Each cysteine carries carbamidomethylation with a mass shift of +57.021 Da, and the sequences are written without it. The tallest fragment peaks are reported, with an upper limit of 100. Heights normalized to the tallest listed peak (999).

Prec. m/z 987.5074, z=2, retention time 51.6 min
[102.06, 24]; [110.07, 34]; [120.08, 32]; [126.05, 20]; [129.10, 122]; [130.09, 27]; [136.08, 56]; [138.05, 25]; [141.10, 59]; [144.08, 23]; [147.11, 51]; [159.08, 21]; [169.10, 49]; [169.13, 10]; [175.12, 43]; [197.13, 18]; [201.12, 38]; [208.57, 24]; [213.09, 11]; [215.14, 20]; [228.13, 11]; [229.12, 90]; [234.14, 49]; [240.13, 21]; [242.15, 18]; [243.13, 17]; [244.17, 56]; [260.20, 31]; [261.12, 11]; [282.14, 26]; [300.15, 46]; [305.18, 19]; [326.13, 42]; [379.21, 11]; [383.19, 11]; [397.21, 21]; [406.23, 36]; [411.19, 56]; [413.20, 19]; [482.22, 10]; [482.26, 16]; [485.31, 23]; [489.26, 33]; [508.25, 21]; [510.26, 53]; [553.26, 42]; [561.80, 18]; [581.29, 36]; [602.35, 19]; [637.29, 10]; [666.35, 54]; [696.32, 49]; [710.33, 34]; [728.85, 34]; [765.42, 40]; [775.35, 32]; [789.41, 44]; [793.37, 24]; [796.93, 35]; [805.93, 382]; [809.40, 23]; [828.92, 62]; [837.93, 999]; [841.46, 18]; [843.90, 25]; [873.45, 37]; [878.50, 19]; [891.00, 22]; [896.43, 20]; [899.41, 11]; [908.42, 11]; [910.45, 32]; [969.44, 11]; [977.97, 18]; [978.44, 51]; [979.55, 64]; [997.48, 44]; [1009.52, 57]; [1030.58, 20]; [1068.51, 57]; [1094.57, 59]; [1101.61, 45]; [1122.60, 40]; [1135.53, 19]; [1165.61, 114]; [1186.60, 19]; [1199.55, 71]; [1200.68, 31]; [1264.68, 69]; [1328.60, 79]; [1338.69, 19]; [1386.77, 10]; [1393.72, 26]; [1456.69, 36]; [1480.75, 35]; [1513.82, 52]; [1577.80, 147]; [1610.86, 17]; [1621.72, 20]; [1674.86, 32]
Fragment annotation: y16++ 837.93, y16-CH4SO++ 805.93, y15 1577.80, y1-H2O 129.10, y11 1165.61, b2 229.12, y12 1264.68, y9 979.55, y16-H2O++ 828.92, int. AP-CO 141.10, y10 1094.57, int. PPSE 411.19, y6 666.35, int. PPSEV 510.26, y15-CH4SO 1513.82, y1 147.11, int. AP 169.10, y2 234.14, b3 300.15, y11-CH4SO 1101.61, y15++ 789.41, y5 553.26, y7 765.42, a2 201.12, y17++ 873.45, y4 406.23, b6 581.29, y14 1480.75, b7 710.33, y5-CH4SO 489.26, y16 1674.86, y12-CH4SO 1200.68, y1-NH3 130.09, y13 1393.72, b3-H2O 282.14, immonium E 102.06, b8 809.40, b4 397.21, int. AS 159.08, y10-CH4SO 1030.58, int. TL 215.14, y3 305.18, y8 878.50, y6-CH4SO 602.35, int. PSEV 413.20, int. TL-H2O 197.13, y16-CH4SO 1610.86, int. IM(+15.99) 261.12
Putative IDs:
#1 VEAPPSEVADTLVIM(+15.99)TASK, very strong
PTMs: oxidation on M15
Explained intensity: 70%
Bond coverage: 17 of 18
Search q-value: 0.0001
Protein: Isoform 4 of Microtubule-associated protein 4 (MAP4, P27816-4)
Species: Homo sapiens
Observed mass: 1973.000 Da
Order not shown by the fragments: V1-E2

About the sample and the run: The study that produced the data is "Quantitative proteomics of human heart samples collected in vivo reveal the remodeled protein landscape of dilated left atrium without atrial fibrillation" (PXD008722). The origin of the sample is Homo sapiens. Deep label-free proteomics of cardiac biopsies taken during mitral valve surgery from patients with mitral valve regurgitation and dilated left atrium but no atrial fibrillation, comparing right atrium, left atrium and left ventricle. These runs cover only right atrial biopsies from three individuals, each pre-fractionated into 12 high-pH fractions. The proteins underwent trypsin digestion. Fragmentation: HCD; instrument: Q Exactive.